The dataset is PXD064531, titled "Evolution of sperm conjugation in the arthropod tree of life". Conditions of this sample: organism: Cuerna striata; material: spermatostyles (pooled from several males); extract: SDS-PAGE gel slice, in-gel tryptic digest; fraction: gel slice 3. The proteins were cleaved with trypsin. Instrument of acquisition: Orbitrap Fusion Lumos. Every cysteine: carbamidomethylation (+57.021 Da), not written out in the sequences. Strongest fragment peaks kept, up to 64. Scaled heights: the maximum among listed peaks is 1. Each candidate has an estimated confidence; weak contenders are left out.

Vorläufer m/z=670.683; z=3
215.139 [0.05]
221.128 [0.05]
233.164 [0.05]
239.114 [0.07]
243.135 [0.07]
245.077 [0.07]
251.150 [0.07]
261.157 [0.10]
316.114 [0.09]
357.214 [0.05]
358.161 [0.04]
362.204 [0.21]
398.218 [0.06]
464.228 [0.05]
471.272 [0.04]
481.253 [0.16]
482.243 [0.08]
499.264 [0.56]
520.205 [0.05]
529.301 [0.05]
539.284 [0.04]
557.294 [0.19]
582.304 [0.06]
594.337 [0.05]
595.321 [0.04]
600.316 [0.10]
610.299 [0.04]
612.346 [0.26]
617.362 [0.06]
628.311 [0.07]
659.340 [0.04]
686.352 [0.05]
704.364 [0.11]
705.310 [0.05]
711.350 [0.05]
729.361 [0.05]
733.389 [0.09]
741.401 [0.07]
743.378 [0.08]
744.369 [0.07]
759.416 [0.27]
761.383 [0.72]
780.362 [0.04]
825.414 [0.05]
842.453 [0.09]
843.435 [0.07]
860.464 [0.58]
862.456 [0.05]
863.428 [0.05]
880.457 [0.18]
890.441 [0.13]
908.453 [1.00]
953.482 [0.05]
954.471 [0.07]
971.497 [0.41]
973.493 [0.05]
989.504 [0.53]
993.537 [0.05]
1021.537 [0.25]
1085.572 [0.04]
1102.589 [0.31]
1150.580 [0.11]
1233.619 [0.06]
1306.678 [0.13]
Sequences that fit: {"KLDEAFGFLETFLHTNK": "99%"}
Formula: C94H140N22O27
Bonds covered: 12 of 16
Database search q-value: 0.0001
Source protein: GST C-terminal domain-containing protein (g.28382, A0A1B6G3T1)
Residues: 50-66
Measured neutral mass: 2009.027 Da
Residues the ladder does not order: K1-D3, E4-A5, N16-K17
Ions assigned:
908.45: b8
761.38: b7
860.46: y7
499.26: y4
989.50: y8
971.50: y8-H2O
1102.59: y9
759.42: y6
612.35: y5
1021.54: b9
362.20: y3
557.29: b5
880.46: a8
481.25: y4-H2O
890.44: b8-H2O
1306.68: y11
1150.58: b10
704.36: b6
261.16: y2
316.11: int. DEA
733.39: a7
842.45: y7-H2O
743.38: b7-H2O
239.11: int. HT
741.40: y6-H2O
843.44: y7-NH3
243.14: int. LE
251.15: int. LH
245.08: int. DE
398.22: int. FLH
1233.62: b11-H2O
594.34: y5-H2O
357.21: b3
686.35: b6-H2O
993.54: a9
529.30: a5
215.14: int. LE-CO
1085.57: y9-NH3
358.16: int. LDE
539.28: b5-H2O
595.32: y5-NH3